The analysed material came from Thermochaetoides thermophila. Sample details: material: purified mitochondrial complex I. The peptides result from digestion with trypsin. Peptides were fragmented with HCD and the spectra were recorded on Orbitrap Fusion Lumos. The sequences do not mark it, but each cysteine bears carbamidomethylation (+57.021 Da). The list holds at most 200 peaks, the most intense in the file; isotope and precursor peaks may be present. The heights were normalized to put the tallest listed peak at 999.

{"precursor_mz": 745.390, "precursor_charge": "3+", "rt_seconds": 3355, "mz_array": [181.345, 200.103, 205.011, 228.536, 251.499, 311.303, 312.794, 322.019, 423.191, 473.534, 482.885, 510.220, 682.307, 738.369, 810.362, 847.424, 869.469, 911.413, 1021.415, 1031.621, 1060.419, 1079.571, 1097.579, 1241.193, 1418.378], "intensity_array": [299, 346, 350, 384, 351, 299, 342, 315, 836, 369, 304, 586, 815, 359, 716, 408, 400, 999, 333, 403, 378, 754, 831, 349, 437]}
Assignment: QAVITNELVEIITGATASKEM(ox), probability 90%
Mods: oxidation on M21 | Molecular formula: C95H164N24O35S | Calculated monoisotopic mass: 2233.1512 Da | Matched intensity: 56% | Bond coverage: 8 of 20 | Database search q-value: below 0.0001 | Species: Chaetomium thermophilum | Stretches of unproven order: Q1-A2, V3-L8, V9-E10, G14-A15, T16-A17, K19-M21
Marked peaks: b_2 at 200.103 | y_3 at 423.191 | y_4 at 510.220 | y_6 at 682.307 | b_7-H2O at 738.369 | y_8 at 810.362 | b_8 at 869.469 | y_9 at 911.413 | b_10-H2O at 1079.571 | b_10 at 1097.579